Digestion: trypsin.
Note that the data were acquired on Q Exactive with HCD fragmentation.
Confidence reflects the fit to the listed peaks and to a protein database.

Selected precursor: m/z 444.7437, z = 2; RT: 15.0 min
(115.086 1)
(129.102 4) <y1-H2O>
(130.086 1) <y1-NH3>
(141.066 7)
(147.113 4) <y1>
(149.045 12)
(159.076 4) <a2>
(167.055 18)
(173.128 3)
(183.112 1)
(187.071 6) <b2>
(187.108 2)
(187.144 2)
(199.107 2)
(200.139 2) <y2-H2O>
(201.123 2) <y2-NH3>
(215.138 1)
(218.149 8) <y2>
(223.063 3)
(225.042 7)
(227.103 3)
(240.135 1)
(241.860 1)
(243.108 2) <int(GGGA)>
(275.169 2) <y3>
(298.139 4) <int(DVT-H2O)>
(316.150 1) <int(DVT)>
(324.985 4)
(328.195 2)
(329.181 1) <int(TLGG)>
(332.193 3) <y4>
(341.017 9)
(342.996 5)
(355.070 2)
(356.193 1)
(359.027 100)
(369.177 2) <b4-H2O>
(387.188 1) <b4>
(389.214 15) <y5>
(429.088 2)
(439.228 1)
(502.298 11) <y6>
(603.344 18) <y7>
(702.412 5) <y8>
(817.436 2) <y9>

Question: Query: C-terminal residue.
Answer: Lysine [K].

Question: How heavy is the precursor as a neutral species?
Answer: 887.473 Da, where the mass equals 2 times (m/z − 1.00728).

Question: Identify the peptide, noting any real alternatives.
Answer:
1) ADVTLGGGAK [0.99]

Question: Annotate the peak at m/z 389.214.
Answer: The ion observed at m/z 389.214 is y5. It represents the last 5 residues (GGGAK), charge 1+.